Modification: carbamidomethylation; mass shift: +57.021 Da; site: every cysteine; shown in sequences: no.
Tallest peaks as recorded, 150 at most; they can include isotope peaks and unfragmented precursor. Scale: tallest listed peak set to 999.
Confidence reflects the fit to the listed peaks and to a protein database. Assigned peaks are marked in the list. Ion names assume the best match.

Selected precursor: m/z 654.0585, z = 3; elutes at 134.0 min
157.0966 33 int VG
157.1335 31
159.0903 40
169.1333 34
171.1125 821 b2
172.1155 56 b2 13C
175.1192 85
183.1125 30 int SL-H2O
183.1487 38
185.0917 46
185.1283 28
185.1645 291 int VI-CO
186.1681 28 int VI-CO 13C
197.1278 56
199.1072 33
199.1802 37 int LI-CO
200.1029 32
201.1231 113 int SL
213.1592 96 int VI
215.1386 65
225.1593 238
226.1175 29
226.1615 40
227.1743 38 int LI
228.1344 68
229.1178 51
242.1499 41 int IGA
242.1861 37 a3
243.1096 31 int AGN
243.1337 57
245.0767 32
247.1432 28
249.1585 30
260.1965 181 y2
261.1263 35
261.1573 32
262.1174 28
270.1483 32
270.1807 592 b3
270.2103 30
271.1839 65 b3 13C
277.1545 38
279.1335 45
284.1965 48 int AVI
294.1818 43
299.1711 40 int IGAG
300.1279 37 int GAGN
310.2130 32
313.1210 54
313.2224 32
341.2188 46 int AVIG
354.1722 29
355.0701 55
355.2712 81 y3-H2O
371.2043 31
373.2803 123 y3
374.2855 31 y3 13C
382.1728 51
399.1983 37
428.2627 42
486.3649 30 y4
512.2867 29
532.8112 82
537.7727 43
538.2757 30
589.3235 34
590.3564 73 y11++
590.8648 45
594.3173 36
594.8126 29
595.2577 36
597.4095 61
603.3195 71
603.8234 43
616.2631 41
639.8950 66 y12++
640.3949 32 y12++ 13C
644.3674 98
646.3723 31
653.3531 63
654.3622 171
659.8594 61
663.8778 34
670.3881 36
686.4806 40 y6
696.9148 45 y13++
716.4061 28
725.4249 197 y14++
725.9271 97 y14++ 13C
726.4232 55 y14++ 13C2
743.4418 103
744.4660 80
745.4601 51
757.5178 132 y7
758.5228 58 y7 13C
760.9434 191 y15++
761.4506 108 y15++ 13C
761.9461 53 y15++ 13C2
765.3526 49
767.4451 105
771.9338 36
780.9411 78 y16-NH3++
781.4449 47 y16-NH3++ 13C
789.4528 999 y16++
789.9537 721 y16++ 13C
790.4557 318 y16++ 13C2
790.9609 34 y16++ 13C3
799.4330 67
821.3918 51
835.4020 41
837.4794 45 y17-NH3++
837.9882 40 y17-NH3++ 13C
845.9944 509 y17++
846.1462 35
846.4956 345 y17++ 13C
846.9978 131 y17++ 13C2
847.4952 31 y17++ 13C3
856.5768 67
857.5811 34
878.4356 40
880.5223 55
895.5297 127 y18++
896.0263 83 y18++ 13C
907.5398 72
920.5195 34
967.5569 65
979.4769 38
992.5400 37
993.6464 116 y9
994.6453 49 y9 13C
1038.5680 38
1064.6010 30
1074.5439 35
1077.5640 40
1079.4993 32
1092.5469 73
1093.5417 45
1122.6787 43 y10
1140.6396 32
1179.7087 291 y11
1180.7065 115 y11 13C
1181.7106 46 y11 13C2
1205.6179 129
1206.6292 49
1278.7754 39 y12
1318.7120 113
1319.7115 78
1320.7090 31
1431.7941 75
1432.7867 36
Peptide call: VAVIGAGNVGEHVASLILLK [secure]
Theoretical neutral mass: 1959.1517 Da | Error: +1.0 ppm | Share of listed intensity explained: 64% | Bond coverage: 15 of 19 | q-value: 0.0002 | From protein: Malate dehydrogenase 1 (mdh1, O67655) | Organism: Aquifex aeolicus | Order not shown by the fragments: V1-A2, H12-V13, S15-L16, L19-K20

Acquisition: Species: Aquifex aeolicus. Sample details: strain: VF5; material: cells; medium: SME mineral medium with thiosulfate under H2/CO2; time: late exponential phase; extract: total protein extract (5% SDS), S-Trap digestion. The protease used was trypsin. Acquisition details: instrument Q Exactive, fragmentation HCD.